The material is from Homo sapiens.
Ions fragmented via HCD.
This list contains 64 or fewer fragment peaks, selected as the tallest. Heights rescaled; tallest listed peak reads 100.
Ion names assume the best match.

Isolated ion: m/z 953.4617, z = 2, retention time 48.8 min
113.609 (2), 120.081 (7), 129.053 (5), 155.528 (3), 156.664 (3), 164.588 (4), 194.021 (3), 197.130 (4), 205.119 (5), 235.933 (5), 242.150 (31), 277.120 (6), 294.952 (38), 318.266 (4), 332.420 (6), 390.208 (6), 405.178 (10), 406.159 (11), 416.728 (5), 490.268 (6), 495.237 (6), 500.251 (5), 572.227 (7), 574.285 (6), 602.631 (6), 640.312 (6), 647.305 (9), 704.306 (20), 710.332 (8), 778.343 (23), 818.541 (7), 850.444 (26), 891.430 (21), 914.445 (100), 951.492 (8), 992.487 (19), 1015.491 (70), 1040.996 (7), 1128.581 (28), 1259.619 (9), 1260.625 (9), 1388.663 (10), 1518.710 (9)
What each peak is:
120.081 imm. F
205.119 y2
242.150 b3
277.120 int FE
495.237 int PLHM[Oxidation]
500.251 b5-H2O
640.312 y6-CH4SO
647.305 b6
704.306 y6
710.332 int PLHM[Oxidation]SQ
778.343 b7
850.444 y8-CH4SO
891.430 b8
914.445 y8
951.492 y9-CH4SO
992.487 b9
1015.491 y9
1128.581 y10
1259.619 y11
1260.625 y11 iso1
1388.663 y12
Best hit: GAIFEEMLTPLHM[Oxidation]SQSV
Est. probability: 0.99
Modified residues: oxidation on M13 | Elemental formula: C83H132N20O27S2 | Calculated mass: 1904.9012 Da | Precursor error: +4.0 ppm | Protein: BTB/POZ domain-containing protein KCTD9 (KCTD9, Q7L273) | Location: 372-388 | Taxon: Homo sapiens | Precursor neutral mass: 1904.909 Da